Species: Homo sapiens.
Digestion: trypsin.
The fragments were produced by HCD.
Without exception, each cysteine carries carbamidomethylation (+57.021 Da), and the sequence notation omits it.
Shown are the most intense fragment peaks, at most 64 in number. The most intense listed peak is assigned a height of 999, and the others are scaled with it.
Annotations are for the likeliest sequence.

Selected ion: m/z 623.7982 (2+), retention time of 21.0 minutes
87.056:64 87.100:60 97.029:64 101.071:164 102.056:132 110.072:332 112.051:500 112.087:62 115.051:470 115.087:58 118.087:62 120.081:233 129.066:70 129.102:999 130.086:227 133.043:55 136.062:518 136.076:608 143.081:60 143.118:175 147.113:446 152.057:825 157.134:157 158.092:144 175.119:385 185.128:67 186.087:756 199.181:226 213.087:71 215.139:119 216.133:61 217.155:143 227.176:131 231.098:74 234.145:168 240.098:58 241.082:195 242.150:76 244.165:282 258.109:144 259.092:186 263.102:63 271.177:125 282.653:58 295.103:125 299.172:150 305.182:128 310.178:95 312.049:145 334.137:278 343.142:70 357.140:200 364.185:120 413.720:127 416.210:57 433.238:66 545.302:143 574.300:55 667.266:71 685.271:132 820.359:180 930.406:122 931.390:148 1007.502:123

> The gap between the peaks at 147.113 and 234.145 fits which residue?
A gap of 87.032 fits serine (S), residue mass 87.032.

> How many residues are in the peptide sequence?
11 residues long.

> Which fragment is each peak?
m/z 87.056: a1
m/z 101.071: immonium Q
m/z 102.056: immonium E
m/z 115.051: b1
m/z 129.102: y1-H2O
m/z 130.086: y1-NH3
m/z 147.113: y1
m/z 158.092: a2
m/z 186.087: b2
m/z 216.133: y2-H2O
m/z 234.145: y2
m/z 271.177: a3
m/z 299.172: b3
m/z 305.182: y3
m/z 416.210: y4-NH3
m/z 433.238: y4

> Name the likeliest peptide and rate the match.
(+43.01)-AALQEEEQASK (0.99)

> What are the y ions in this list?
y1, y2, y3 and y4.

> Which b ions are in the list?
b1, b2 and b3.

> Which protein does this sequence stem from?
Kinesin-like protein KIF2A (KIF2A, O00139), residues 686 to 696.